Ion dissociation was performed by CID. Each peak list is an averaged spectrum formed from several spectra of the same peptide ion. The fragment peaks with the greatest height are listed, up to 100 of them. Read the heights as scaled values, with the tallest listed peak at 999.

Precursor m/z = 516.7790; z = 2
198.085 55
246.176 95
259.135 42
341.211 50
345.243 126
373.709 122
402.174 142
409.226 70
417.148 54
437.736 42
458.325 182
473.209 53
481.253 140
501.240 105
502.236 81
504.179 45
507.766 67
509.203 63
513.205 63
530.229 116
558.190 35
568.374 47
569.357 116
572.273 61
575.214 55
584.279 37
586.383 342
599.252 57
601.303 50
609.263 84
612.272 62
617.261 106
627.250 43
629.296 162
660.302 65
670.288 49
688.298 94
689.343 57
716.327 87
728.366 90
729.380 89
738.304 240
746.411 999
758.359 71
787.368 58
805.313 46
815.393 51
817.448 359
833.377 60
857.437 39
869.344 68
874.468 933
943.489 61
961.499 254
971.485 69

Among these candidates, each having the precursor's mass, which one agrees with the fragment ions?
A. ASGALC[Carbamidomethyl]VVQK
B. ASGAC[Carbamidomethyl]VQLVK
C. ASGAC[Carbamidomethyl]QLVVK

C, sequence ASGAC[Carbamidomethyl]QLVVK.

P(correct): 0.99
Peak annotations: [(198.09, "b3-H2O"), (246.18, "y2"), (341.21, "internal-QLV"), (345.24, "y3"), (373.71, "y6²⁺"), (402.17, "internal-C[Carbamidomethyl]QL"), (409.23, "y7²⁺"), (417.15, "internal-GAC[Carbamidomethyl]Q"), (437.74, "y8²⁺"), (458.33, "y4"), (473.21, "internal-AC[Carbamidomethyl]QL"), (481.25, "y9²⁺"), (501.24, "internal-C[Carbamidomethyl]QLV"), (507.77, "parent-H2O²⁺"), (558.19, "b6-NH3"), (569.36, "y5-NH3"), (575.21, "b6"), (586.38, "y5"), (660.30, "a7"), (670.29, "b7-H2O"), (688.30, "b7"), (729.38, "y6-NH3"), (746.41, "y6"), (787.37, "b8"), (817.45, "y7"), (857.44, "y8-NH3"), (874.47, "y8"), (943.49, "y9-H2O"), (961.50, "y9")]